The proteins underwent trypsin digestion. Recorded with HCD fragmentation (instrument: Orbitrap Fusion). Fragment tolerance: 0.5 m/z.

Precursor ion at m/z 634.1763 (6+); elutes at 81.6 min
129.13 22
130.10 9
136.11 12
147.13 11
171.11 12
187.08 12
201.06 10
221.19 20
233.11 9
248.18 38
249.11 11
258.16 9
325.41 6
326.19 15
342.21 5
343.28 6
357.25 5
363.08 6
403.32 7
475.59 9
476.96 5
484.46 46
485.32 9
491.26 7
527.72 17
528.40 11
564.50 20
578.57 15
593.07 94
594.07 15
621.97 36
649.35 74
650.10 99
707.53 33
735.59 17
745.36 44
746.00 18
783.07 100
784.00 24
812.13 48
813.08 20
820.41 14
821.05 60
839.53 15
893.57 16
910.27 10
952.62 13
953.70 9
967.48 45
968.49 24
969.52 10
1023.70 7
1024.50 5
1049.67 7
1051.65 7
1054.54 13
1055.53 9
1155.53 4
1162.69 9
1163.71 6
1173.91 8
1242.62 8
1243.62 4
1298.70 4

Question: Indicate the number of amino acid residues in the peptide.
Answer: 34 residues long.

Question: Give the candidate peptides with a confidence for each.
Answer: IRGTSYQSPHGIPIDLLDRLLIVSTSPYSEKDTK (very strong)

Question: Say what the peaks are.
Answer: b21+++ = 783.07, b11++ = 593.07, b12++ = 649.35, b15++ = 812.13, y8++ = 484.46, y8 = 967.48, b20+++ = 745.36, y2 = 248.18, y11++ = 621.97, y6 = 707.53, y8 iso1 = 968.49, y1-H2O = 129.13, b10++ = 564.50, y9++ = 527.72, b8 = 893.57, y10++ = 578.57, y9 = 1054.54, imm Y = 136.11, y1 = 147.13, b5++ = 258.16, y9 iso1 = 1055.53, b21++ = 1173.91, y11 = 1242.62, y4 = 491.26, b19-H2O++ = 1051.65, y3 = 363.08, y11 iso1 = 1243.62, y10 = 1155.53

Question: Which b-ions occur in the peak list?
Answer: b5, b8, b10, b11, b12, b15, b20 and b21.

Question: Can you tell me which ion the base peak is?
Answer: The m/z 783.07 peak is b21+++, meaning the first 21 residues (IRGTSYQSPHGIPIDLLDRLL), charge 3+.

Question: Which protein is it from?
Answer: RuvB-like 2 (Ruvbl2, Q9WTM5), residues 335 to 368.

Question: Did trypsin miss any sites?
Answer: No cut occurred after R2, R19 and K31, so the count is 3.